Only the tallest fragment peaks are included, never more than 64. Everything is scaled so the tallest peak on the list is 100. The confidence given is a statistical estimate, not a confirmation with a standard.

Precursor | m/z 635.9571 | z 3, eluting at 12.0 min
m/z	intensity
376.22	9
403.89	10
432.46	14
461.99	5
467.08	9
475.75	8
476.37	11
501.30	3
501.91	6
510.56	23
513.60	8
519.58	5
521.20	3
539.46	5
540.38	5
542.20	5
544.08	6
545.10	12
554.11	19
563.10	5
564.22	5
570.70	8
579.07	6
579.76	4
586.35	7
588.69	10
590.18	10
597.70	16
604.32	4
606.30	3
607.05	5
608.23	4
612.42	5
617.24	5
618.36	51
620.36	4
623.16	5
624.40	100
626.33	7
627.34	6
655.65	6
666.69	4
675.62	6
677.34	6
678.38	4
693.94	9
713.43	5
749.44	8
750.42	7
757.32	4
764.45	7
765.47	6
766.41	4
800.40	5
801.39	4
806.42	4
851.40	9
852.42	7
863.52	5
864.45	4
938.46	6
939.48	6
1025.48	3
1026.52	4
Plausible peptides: {"[TMT6plex]-NQGGYGGSSS[Dehydrated]SSSYGSGR": "very weak", "[TMT6plex]-NQGGYGGSS[Dehydrated]SSSSYGSGR": "very weak"}
Same sequence; the site is what is uncertain.
Annotation for the leading candidate: {"y4": 376.22, "b6 2+": 403.89, "b7 2+": 432.46, "b8 2+": 475.75, "a3": 501.30, "b9-H2O 2+": 510.56, "b10 2+": 554.11, "b4": 586.35, "b11 2+": 597.70, "y6": 626.33, "y7": 713.43, "b5": 749.44, "y8": 800.40, "b6": 806.42, "y9-H2O": 851.40, "b7": 863.52, "b7 isotope": 864.45}

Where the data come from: Source species: Homo sapiens. Sample conditions: run type: fraction series; strain: Jurkat; material: cells; health: T-cell acute lymphoblastic leukemia cell line; time: 4 hours; tmt channels: vehicle (DMSO) x3, ALV1 1 µM, ALV2 1 µM; fraction: 17. Proteins were subjected to digestion with trypsin. MS/MS on Orbitrap Fusion Lumos, fragmentation by CID. Fragments were measured at unit resolution, so match them within 0.5 m/z.